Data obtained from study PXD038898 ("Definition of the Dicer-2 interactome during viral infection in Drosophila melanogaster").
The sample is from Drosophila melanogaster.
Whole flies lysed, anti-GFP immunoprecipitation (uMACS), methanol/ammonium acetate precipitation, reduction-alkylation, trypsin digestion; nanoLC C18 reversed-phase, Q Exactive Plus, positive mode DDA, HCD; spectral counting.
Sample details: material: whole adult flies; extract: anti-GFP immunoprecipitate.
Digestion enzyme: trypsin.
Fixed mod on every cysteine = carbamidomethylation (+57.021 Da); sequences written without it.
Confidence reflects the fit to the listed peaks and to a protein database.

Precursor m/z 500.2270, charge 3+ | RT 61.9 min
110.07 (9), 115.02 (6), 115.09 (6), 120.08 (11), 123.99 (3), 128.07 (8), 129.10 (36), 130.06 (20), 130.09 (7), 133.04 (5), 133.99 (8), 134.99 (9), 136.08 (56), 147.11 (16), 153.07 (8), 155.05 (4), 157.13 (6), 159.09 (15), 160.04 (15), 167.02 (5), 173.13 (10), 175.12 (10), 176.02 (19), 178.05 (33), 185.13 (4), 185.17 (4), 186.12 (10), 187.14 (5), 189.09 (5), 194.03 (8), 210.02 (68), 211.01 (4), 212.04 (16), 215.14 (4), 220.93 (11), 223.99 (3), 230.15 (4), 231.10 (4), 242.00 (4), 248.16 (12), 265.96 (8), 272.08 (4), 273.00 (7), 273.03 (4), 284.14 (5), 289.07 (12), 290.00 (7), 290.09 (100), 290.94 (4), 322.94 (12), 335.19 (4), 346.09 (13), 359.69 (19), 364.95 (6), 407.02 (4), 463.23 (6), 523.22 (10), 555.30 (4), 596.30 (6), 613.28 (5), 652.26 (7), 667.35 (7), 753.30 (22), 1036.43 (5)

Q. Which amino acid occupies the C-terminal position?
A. Lysine, i.e. K.

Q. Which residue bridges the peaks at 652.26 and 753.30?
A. The interval measures 101.04 and matches threonine (T), residue mass 101.05.

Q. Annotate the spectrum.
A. 147.11: y1+, 248.16: y2+, 523.22: y4+, 652.26: y5+, 753.30: y6+, 1036.43: y8+, 463.23: b4+, 129.10: y1-H2O+, 130.09: y1-NH3+, 230.15: y2-H2O+, 133.04: Imm-C(cam), 136.08: Imm-Y, 159.09: Imm-W

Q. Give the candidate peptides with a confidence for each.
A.
1. YGKNPWTECDTK	0.99